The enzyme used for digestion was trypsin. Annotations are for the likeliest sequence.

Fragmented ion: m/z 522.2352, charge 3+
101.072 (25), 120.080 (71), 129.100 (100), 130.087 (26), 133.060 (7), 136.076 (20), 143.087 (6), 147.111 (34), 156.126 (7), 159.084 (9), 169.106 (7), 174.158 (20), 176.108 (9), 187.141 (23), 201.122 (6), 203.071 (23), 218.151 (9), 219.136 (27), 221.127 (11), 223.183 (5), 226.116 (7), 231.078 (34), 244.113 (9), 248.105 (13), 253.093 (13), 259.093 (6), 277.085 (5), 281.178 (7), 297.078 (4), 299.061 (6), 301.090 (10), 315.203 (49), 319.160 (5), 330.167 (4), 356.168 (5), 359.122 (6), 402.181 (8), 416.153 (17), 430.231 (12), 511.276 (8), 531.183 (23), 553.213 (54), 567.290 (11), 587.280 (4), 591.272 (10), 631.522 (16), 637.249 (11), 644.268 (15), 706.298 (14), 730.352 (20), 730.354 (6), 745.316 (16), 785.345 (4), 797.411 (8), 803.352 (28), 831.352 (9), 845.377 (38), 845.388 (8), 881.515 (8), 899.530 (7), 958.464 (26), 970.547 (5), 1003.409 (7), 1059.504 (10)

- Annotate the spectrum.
  147.111 y1 +K, 218.151 y2 +A, 315.203 y3 +P, 430.231 y4 +D, 567.290 y5 +H, 730.352 y6 +Y, 845.377 y7 +D, 958.464 y8 +L, 1059.504 y9 +T, 359.122 b3 +DDQ, 130.087 y1-17, 201.122 y2-17, 330.167 internal TLD, 531.183 internal DYHD, 101.072 imm Q, 120.080 imm F, 136.076 imm Y

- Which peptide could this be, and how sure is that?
  #1 DDQFTLDYHDPAK	99%

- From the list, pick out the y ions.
  y1, y2, y3, y4, y5, y6, y7, y8 and y9.

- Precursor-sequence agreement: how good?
  Calculation gives m/z 522.2353, hence an error of -0.2 ppm.

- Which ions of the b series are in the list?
  b3.

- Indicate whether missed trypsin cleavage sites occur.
  There are none.